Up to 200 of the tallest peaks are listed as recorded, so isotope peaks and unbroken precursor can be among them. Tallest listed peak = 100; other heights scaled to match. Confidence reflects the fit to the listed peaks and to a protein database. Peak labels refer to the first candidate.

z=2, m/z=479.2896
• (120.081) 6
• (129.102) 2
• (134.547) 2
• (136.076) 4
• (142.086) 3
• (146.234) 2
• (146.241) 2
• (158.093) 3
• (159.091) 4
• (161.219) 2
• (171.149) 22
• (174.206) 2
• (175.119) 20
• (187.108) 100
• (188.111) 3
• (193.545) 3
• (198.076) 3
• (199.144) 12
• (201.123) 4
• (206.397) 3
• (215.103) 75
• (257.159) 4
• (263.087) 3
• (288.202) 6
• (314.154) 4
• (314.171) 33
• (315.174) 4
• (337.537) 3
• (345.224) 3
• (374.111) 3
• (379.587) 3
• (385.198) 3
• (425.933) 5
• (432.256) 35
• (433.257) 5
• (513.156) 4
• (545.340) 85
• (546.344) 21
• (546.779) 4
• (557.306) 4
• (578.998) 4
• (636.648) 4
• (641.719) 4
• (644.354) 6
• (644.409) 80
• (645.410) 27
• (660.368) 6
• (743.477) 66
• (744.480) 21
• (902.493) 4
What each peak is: 175.119 y1 +R; 345.224 y3 +AV; 432.256 y4 +S; 545.340 y5 +L; 644.409 y6 +V; 743.477 y7 +V; 215.103 b2 +DV; 314.171 b3 +V; 158.093 y1-NH3; 257.159 y2-NH3; 187.108 a2; 171.149 internal-VV-CO; 199.144 internal-VV; 201.123 internal-LS; 188.111 a2 isotope; 315.174 b3 isotope; 433.257 y4 isotope; 546.344 y5 isotope; 645.410 y6 isotope; 744.480 y7 isotope
Candidates, best first:
- DVVVLSAVR 0.99
PTMs: none | Formula: C42H76N12O13 | Precursor mass error: -0.9 ppm | Matched intensity: 85% | Taxon: Candidatus Thiodictyon | Measured neutral mass: 956.565 Da | Order taken from the database: D1-V2, A7-V8

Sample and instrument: Derived from Candidatus Thiodictyon syntrophicum str. Cad16. The sample: strain: Cad16T; genome: GCA_002813775.1; material: cells from in situ dialysis bag culture; medium: autotrophic Pfennig's medium II; setting: Lake Cadagno chemocline, in situ. The protease here was trypsin. Setup: Q Exactive, HCD.